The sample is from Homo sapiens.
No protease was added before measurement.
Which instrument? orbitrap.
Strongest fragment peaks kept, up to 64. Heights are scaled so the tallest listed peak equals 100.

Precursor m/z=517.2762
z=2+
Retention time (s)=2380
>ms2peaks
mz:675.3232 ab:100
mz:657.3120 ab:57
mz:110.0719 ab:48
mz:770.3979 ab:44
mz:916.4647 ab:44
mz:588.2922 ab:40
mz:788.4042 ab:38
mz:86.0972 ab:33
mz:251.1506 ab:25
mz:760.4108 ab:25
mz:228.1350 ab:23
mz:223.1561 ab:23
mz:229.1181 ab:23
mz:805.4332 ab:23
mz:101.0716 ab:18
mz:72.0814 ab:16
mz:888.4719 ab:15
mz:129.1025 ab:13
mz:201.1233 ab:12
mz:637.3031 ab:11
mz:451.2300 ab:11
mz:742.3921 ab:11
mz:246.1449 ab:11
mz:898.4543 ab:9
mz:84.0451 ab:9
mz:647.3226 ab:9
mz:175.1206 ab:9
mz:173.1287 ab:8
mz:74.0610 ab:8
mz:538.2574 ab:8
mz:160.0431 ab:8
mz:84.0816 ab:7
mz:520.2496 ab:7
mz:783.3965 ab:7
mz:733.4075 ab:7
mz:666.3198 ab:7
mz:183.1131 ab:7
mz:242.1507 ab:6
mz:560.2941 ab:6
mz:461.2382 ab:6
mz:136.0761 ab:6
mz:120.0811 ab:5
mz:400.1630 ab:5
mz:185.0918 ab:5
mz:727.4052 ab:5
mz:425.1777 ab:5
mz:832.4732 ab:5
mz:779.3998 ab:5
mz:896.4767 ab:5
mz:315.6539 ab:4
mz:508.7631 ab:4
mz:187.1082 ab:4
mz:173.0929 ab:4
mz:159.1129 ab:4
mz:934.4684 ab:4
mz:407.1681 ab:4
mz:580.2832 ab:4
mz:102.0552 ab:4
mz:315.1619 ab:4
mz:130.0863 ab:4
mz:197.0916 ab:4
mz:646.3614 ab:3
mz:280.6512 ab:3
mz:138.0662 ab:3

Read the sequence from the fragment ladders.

The uncharged mass of the precursor at m/z 517.2762 (2+) is 1032.538 Da.

Take water plus a proton (19.018) as the start and read the y series from the C-terminus:
y2 246.1449: +227.1271 = a mass that would fit A + R, or L/I + N, or Q + V
y(n) 783.3965: +537.2516 = an unread stretch
y(n) 896.4767: +113.0802 = L/I
What is left from the last y ion to MH+: 137.07 = H

b ions: N-terminus first, starting mass one proton (1.007):
b2 251.1506: +250.1433 = a mass that would fit H + L/I
b4 451.2300: +200.0794 = a mass that would fit A + E, or C + P
b5 588.2922: +137.0622 = H
b6 675.3232: +87.0310 = S
b7 788.4042: +113.0810 = L/I
b8 916.4647: +128.0605 = Q
Remainder from the last b ion to MH+ minus water: 99.07 = V

From these steps alone: HL{200.0794}HSLQV. Each L may be isoleucine.

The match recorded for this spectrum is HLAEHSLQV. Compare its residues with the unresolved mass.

Gap 200.0794 -> AE (200.080)
Whole peptide: calculated 1032.535 Da, measured 1032.538.

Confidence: firm
Marked peaks:
  246.1449 y2 +QV
  783.3965 y7
  896.4767 y8 +L
  251.1506 b2 +HL
  451.2300 b4 +AE
  588.2922 b5 +H
  675.3232 b6 +S
  788.4042 b7 +L
  916.4647 b8 +Q
  228.1350 y2-H2O
  229.1181 y2-NH3
  657.3120 b6-H2O
  770.3979 b7-H2O
  898.4543 b8-H2O
  223.1561 a2
  560.2941 a5
  647.3226 a6
  760.4108 a7
  888.4719 a8
  508.7631 prec-NH3++
  173.1287 internal-SL-CO
  183.1131 internal-SL-H2O
  201.1233 internal-SL
  242.1507 internal-LQ
  425.1777 internal-AEHS
  72.0814 Imm-V
  84.0451 Imm-E-H2O
  86.0972 Imm-L/I
  101.0716 Imm-Q
  102.0552 Imm-E
  110.0719 Imm-H